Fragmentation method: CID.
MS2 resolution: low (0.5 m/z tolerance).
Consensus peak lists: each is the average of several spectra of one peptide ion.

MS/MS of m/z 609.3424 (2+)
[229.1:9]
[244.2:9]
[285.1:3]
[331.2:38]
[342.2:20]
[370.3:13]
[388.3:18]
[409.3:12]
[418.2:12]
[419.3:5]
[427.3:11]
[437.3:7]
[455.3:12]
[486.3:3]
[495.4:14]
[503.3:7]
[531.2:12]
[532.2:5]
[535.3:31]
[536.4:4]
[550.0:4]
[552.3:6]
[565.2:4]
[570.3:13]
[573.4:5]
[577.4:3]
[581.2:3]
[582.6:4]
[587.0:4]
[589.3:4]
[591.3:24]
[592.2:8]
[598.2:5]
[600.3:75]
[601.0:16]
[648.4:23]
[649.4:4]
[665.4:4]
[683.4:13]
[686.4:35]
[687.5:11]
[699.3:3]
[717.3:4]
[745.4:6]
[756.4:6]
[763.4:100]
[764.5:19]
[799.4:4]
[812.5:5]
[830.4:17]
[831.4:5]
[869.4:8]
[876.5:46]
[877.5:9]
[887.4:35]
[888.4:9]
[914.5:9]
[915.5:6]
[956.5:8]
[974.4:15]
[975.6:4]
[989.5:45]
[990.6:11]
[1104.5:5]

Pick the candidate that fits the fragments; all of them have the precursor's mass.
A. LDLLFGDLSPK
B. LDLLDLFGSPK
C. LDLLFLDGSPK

Choice B, LDLLDLFGSPK. Per candidate, the matched b and y ions number 12 for A, 18 for B and 15 for C.

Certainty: 99%
Marked peaks: 229.1 is b2, 244.2 is y2, 331.2 is y3, 342.2 is b3, 370.3 is y4-H2O, 388.3 is y4, 427.3 is a4, 437.3 is b4-H2O, 455.3 is b4, 495.4 is y9++, 535.3 is y5, 536.4 is y5 isotope, 552.3 is b5-H2O, 570.3 is b5, 600.3 is p-H2O++, 648.4 is y6, 649.4 is y6 isotope, 665.4 is b6-H2O, 683.4 is b6, 745.4 is y7-H2O, 763.4 is y7, 764.5 is y7 isotope, 812.5 is b7-H2O, 830.4 is b7, 831.4 is b7 isotope, 869.4 is b8-H2O, 876.5 is y8, 877.5 is y8 isotope, 887.4 is b8, 888.4 is b8 isotope, 956.5 is b9-H2O, 974.4 is b9, 975.6 is b9 isotope, 989.5 is y9, 990.6 is y9 isotope, 1104.5 is y10